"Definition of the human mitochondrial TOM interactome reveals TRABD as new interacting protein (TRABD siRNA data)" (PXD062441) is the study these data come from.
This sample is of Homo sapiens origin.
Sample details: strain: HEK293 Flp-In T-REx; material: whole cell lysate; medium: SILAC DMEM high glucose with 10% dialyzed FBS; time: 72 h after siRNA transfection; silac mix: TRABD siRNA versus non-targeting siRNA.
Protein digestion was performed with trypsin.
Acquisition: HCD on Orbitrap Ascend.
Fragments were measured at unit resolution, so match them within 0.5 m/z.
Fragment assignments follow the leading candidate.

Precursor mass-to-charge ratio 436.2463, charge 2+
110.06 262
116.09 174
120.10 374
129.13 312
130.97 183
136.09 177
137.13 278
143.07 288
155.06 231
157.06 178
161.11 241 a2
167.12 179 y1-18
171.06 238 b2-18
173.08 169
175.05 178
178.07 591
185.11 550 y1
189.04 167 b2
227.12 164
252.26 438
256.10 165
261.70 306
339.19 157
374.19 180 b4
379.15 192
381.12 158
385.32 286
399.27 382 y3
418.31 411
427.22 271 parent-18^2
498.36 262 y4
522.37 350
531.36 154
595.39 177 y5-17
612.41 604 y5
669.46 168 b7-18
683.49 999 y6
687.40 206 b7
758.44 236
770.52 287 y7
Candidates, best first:
* TSANVTIR[Label:13C(6)15N(4)]: 0.99
Mods: a heavy SILAC label on R8 | Molecular formula: C29[13C]6H64N8[15N]4O13 | Monoisotopic mass: 870.4798 Da | Error: -2.1 ppm | Explained intensity: 43% | Bond coverage: 6 of 7 | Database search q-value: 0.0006 | Taxon: Homo sapiens | Measured neutral mass: 870.478 Da | Order not fixed by the main ion series: T6-I7